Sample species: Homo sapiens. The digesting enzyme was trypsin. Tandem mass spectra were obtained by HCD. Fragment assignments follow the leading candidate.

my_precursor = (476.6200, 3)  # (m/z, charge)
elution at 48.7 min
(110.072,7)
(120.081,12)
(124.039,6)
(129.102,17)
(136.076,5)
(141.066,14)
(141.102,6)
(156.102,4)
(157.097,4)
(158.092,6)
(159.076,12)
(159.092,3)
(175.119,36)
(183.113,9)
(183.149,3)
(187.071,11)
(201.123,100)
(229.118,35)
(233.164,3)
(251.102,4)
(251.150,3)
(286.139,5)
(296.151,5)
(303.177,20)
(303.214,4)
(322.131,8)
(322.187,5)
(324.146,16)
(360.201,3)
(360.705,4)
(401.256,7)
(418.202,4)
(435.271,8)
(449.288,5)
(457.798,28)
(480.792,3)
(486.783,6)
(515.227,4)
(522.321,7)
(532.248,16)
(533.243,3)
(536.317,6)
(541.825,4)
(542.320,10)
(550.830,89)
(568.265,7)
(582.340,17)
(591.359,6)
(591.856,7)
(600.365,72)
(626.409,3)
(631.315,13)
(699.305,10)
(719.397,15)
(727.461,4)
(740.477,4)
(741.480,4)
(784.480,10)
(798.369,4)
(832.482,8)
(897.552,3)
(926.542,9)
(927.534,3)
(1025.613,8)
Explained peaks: 175.119 [y1]; 303.214 [y2]; 401.256 [y7 2+]; 457.798 [y8 2+]; 522.321 [y9 2+]; 550.830 [y10 2+]; 600.365 [y11 2+]; 229.118 [b2]; 158.092 [y1-NH3]; 626.409 [y5-NH3]; 727.461 [y6-NH3]; 784.480 [y7-NH3]; 449.288 [y8-NH3 2+]; 1025.613 [y9-H2O]; 541.825 [y10-H2O 2+]; 542.320 [y10-NH3 2+]; 591.359 [y11-H2O 2+]; 591.856 [y11-NH3 2+]; 201.123 [a2]; 129.102 [int. VG-CO]; 141.066 [int. GT-H2O]; 157.097 [int. VG]; 159.076 [int. GT]; 187.071 [int. GE]; 286.139 [int. VGE]
What it could be:
#1 DLVGELGTALRKR, probability 90%
PTMs: none
Molecular formula: C61H110N20O19
Calculated mass: 1426.8256 Da
Mass error: +8.8 ppm
Bond coverage: 7 of 12
Protein: Tissue alpha-L-fucosidase (FUCA1, P04066)
Residues: 163-175
Protein's organism: Homo sapiens
Order not fixed by the main ion series: D1-L2, G7-R11